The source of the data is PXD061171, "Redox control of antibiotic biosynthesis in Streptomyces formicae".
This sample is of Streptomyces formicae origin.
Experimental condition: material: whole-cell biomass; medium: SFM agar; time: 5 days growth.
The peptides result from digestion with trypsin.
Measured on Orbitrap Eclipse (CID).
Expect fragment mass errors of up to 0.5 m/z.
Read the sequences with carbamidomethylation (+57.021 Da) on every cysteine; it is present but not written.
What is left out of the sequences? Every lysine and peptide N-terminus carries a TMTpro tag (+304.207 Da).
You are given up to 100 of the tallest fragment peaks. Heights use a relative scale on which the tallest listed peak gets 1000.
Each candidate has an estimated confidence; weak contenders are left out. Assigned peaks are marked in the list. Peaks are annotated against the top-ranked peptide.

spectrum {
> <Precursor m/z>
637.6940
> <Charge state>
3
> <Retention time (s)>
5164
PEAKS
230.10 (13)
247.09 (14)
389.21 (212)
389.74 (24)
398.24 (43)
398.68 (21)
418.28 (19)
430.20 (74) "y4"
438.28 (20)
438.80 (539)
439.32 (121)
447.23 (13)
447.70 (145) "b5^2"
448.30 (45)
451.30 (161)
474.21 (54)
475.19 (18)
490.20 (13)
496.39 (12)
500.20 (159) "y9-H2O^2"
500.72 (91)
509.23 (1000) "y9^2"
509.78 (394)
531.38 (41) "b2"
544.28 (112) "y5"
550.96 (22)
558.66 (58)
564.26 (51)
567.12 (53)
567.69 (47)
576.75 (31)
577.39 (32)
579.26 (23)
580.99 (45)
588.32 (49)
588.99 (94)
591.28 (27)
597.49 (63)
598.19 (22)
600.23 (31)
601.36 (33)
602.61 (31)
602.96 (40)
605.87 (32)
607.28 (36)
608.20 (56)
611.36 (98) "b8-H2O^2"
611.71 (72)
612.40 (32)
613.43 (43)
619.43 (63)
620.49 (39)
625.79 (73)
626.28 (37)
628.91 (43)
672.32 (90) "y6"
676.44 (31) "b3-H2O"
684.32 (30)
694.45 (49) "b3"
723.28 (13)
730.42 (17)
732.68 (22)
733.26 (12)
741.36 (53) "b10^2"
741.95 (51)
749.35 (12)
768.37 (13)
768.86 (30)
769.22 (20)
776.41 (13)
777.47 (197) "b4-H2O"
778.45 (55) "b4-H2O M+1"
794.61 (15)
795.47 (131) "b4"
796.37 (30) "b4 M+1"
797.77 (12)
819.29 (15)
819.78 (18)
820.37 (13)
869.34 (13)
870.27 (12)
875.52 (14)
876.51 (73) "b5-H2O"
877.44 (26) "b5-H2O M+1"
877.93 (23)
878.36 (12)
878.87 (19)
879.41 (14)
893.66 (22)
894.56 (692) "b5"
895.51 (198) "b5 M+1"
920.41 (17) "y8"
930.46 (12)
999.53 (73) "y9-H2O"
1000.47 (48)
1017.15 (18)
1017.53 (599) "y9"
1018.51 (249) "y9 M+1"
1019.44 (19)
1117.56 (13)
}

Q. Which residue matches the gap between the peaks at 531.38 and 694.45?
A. Peak-to-peak difference 163.07; matches tyrosine (Y), residue mass 163.06.

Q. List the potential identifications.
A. LLYTVPTFQNPTGR
Probability correct: 99%